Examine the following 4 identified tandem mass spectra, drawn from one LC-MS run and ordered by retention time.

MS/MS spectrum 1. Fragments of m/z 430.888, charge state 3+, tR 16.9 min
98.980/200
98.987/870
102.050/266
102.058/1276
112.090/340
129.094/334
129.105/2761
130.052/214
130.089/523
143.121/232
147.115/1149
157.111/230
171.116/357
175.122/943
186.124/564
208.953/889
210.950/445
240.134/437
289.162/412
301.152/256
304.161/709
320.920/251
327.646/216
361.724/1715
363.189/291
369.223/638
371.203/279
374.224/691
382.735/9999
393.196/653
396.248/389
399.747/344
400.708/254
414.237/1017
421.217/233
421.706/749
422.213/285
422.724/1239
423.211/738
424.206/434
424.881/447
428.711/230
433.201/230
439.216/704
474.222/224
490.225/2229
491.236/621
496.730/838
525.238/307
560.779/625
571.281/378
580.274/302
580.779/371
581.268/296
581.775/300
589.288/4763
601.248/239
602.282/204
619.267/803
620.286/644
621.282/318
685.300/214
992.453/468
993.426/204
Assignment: LGKDEKEQSEK
Confidence in the match: strong, 90%
Runners-up: none found
Modified residues: none | Observed mass: 1289.642 Da
Fragment annotation: y10++ (589.29); y1 (147.12); b4 (414.24); y8++ (496.73); y7++ (439.22); y10+++ (393.20); y5 (620.29); y9++ (560.78); y8 (992.45); precursor-H2O+++ (424.88); y10-NH3++ (580.78); b2 (171.12); y10-H2O++ (580.27); y3 (363.19); internal-GKD (301.15); b7++ (400.71); a2 (143.12); y4-NH3 (474.22); y5-H2O (602.28)

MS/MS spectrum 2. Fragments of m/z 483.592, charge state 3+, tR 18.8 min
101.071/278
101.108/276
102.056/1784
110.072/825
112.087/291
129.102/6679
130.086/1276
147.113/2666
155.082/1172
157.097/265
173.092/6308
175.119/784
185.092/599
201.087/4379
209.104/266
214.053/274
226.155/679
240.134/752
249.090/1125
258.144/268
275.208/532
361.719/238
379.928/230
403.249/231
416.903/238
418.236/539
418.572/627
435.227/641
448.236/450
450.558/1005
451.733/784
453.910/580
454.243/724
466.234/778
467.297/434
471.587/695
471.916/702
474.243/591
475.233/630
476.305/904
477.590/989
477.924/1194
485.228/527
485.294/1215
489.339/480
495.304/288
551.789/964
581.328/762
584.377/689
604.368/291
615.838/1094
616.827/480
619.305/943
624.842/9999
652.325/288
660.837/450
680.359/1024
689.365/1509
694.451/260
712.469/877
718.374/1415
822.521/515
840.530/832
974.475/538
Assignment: AESGDKEKDTLKK
Confidence in the match: very strong, 99%
Runners-up: none found
Modified residues: none | Observed mass: 1447.754 Da
Fragment annotation: y11++ (624.84); y1-H2O (129.10); a2 (173.09); b2 (201.09); y1 (147.11); E immonium (102.06); y12++ (689.37); y1-NH3 (130.09); precursor-H2O+++ isotope (477.92); y11-H2O++ (615.84); y12-H2O++ (680.36); precursor-H2O+++ (477.59); y10++ (581.33); internal-KE-H2O (240.13); y2 (275.21); y4 (489.34); y5 (604.37); y8++ (495.30); K immonium (101.11); internal-KE (258.14)

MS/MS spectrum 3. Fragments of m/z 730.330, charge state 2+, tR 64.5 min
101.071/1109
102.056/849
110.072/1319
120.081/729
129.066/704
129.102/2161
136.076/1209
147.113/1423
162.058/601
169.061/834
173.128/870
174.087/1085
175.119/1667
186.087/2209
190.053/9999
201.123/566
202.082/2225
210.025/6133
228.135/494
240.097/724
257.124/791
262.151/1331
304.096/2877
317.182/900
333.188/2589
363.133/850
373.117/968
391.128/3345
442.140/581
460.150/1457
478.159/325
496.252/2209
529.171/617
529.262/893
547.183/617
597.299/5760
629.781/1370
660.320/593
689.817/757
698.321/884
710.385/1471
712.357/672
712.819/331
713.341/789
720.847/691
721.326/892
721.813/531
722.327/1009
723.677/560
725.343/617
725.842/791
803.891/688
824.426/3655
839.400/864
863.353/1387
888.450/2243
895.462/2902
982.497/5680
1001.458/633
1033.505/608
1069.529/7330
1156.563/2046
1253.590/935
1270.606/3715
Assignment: [Acetyl]-M[Oxidation]NSSSANITYASR
Confidence in the match: very strong, 99%
Runners-up: none found
Modified residues: acetylation on the N-terminus and oxidation on M1 | Observed mass: 1458.645 Da
Fragment annotation: b1 (190.05); y10 (1069.53); y5 (597.30); y9 (982.50); y12 (1270.61); y7 (824.43); b3 (391.13); y8 (895.46); b2 (304.10); y3 (333.19); internal-NS (202.08); internal-AN (186.09); y4 (496.25); y11 (1156.56); y1 (175.12); y6 (710.39); b4-H2O (460.15); b8 (863.35); y2 (262.15); Y immonium (136.08); internal-NS-CO (174.09); b3-H2O (373.12); precursor-H2O++ (721.33); a3 (363.13); b2-CH4SO (240.10); b5-H2O (547.18); a1 (162.06); precursor-NH3++ (721.81); internal-NI (228.14); b4 (478.16)

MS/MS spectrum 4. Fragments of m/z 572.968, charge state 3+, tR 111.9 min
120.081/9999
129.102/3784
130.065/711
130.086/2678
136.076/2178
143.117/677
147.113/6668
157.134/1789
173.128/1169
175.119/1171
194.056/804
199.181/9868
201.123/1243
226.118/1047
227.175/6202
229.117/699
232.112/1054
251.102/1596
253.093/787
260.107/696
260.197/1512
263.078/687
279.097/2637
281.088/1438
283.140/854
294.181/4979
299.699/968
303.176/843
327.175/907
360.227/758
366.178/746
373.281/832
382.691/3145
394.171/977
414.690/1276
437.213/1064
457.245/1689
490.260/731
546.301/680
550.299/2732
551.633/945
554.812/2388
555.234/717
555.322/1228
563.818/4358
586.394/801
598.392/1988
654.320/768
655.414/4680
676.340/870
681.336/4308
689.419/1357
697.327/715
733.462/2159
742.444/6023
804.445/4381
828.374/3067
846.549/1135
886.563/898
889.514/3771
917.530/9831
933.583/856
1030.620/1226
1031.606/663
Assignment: AIHDLMM[Oxidation]FSGPQILK
Confidence in the match: strong, 90%
Runners-up: AIHDLM[Oxidation]MFSGPQILK - very weak, 10%
Modified residues: oxidation on M7 | Observed mass: 1715.882 Da
Fragment annotation (best match): F immonium (120.08); y1 (147.11); y7 (742.44); y6 (655.41); b6 (681.34); y1-H2O (129.10); y8 (889.51); b7 (828.37); b5 (550.30); y1-NH3 (130.09); y5 (598.39); a2 (157.13); y2 (260.20); b7++ (414.69); b4 (437.21); y5++ (299.70); precursor-CH4SO+++ (551.63); internal-GPQ (283.14); y3 (373.28); internal-IHD (366.18)

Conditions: Derived from Homo sapiens. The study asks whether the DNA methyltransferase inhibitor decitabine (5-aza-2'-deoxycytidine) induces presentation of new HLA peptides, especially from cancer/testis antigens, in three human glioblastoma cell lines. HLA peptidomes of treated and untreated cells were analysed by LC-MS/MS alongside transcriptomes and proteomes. Sample details: material: glioblastoma cell line cells. Fragmentation used: HCD.